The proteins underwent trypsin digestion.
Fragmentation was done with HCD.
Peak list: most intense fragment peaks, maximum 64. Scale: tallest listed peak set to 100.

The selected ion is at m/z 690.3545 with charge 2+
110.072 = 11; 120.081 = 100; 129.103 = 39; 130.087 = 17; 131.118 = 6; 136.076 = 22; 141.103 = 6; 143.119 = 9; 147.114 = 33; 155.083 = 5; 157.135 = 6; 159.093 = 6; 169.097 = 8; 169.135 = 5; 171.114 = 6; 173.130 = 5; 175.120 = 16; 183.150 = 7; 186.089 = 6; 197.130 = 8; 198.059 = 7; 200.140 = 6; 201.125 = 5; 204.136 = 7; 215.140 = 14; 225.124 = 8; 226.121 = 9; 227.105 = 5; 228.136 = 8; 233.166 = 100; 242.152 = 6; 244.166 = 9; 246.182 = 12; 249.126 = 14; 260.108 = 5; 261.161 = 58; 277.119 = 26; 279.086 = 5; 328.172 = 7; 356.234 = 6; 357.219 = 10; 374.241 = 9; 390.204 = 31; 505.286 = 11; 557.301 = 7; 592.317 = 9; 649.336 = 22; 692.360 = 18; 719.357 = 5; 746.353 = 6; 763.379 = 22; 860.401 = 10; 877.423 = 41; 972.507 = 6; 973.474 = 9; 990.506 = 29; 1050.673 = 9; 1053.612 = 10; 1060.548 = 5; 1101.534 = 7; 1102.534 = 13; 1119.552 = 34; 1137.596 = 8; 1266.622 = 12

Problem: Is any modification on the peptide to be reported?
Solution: Negative.

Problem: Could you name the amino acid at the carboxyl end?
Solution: K, that is, lysine.

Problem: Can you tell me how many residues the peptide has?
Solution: Peptide length = 12 residues.

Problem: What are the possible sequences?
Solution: IFELNNGSMQVK (confidence 0.99)

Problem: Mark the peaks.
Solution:
147.114 → y1
246.182 → y2
374.241 → y3
505.286 → y4
592.317 → y5
649.336 → y6
763.379 → y7
877.423 → y8
990.506 → y9
1119.552 → y10
1266.622 → y11
261.161 → b2
390.204 → b3
129.103 → y1-18
130.087 → y1-17
356.234 → y3-18
746.353 → y7-17
860.401 → y8-17
973.474 → y9-17
1101.534 → y10-18
1102.534 → y10-17
233.166 → a2
200.140 → internal LN-28
228.136 → internal LN
249.126 → internal FE-28
260.108 → internal MQ
277.119 → internal FE
120.081 → imm F